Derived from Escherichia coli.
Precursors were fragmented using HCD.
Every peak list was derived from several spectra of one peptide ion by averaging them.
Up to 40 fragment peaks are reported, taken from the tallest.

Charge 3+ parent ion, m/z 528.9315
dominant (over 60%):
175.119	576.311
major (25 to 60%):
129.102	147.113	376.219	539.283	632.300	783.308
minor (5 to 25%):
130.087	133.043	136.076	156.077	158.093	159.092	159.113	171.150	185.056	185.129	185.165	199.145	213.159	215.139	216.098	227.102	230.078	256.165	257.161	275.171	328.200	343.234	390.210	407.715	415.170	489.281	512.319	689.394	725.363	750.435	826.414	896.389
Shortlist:
1. VMDHDANIISVSQR | 90%
Mods: none
Formula: C65H109N21O23S
Monoisotopic mass: 1583.7726 Da
Bond coverage: 6 of 13
Protein match: Glycerol kinase (glpK, P0A6F3)
Protein positions: 21-34
Species: Escherichia coli
Stretches of unproven order: V1-N7, S12-Q13
Assigned peaks:
576.311 → y5
175.119 → y1
783.308 → b7
896.389 → b8
390.210 → y3
689.394 → y6
158.093 → y1-NH3
489.281 → y4